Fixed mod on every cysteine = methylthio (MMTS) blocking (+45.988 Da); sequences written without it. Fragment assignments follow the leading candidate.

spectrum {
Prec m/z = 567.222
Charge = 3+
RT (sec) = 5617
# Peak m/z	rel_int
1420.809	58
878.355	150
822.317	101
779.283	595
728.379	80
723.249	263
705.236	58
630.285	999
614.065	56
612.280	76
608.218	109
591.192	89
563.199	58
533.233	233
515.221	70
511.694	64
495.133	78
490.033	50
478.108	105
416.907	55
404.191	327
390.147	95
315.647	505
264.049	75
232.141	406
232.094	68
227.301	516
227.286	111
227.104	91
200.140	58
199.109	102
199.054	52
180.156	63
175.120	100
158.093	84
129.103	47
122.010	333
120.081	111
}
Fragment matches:
m/z 175.120: y1
m/z 232.141: y2
m/z 404.191: y4
m/z 533.233: y5
m/z 630.285: y6
m/z 315.647: y6²⁺
m/z 779.283: y7
m/z 390.147: y7²⁺
m/z 878.355: y8
m/z 232.094: b3
m/z 495.133: b5
m/z 608.218: b6
m/z 723.249: b7
m/z 822.317: b8
m/z 158.093: y1-NH3
m/z 515.221: y5-H2O
m/z 612.280: y6-H2O
m/z 478.108: b5-NH3
m/z 591.192: b6-NH3
m/z 705.236: b7-H2O
m/z 199.109: int(PE-CO)
m/z 227.104: int(PE)
m/z 264.049: int(CN)
Suggested sequence: SGSCNIDVVCPEGDGR
Certainty: confident, 99%
Molecular formula: C64H106N20O26S4 | Intensity explained: 74% | Bonds covered: 11 of 15 | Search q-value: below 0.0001 | Species: Achromobacter lyticus | Observed mass: 1698.644 Da

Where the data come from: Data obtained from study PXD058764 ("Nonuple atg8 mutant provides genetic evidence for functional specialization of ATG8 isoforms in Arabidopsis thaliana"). Biological source: Arabidopsis thaliana. Conditions of this sample: strain: Col-0; material: seedlings, 7-day-old; extract: streptavidin pull-down of biotinylated proteins, on-bead trypsin digest. Digest: trypsin. MS instrument: Orbitrap Exploris 480 | fragmentation: HCD.